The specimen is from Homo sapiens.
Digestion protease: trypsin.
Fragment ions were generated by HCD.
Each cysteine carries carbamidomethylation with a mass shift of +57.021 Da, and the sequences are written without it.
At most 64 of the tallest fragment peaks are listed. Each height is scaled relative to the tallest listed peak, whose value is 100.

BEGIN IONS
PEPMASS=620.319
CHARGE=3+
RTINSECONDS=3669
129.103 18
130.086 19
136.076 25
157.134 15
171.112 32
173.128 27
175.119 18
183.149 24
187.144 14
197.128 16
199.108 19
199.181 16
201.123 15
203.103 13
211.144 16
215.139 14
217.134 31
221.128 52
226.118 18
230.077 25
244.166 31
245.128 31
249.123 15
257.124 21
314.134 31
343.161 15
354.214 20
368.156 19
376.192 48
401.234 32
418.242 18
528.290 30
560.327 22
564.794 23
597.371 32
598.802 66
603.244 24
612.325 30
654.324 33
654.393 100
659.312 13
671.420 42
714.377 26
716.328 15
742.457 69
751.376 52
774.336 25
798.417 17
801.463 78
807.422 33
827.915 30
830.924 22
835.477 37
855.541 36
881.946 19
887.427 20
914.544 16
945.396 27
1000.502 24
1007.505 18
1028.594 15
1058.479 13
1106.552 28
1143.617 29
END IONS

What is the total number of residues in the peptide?
It contains 17 residues.

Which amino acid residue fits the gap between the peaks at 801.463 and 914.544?
Spacing 113.081 -> leucine or isoleucine (L/I), residue mass 113.084.

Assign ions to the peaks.
| m/z | ion |
|---|---|
| 244.166 | y2 +PK |
| 597.371 | y5 +PQK |
| 654.393 | y6 +G |
| 801.463 | y7 +F |
| 401.234 | y7++ |
| 914.544 | y8 +L |
| 1028.594 | y9 +N |
| 1143.617 | y10 +N(deam) |
| 830.924 | y15++ |
| 199.108 | b2 +PT |
| 314.134 | b3 +D |
| 603.244 | b6 +MSA |
| 716.328 | b7 +L |
| 945.396 | b9 +N(deam)N |
| 1058.479 | b10 +L |
| 129.103 | y1-H2O |
| 130.086 | y1-NH3 |
| 171.112 | a2 |
| 343.161 | internal-LN(deam)N |
| 354.214 | internal-PQK |

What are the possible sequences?
PTDMSALN(deam)NLFGPQKPK, probability 0.85; alternatively PTDMSALNN(deam)LFGPQKPK, probability 0.10
The peaks do not settle the modification site.

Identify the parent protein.
SCY1-like protein 2 (SCYL2, Q6P3W7), residues 834 to 850.

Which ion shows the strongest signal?
The peak at m/z 654.393 is the ion y6, which here means the last 6 residues (GPQKPK), charge 1+.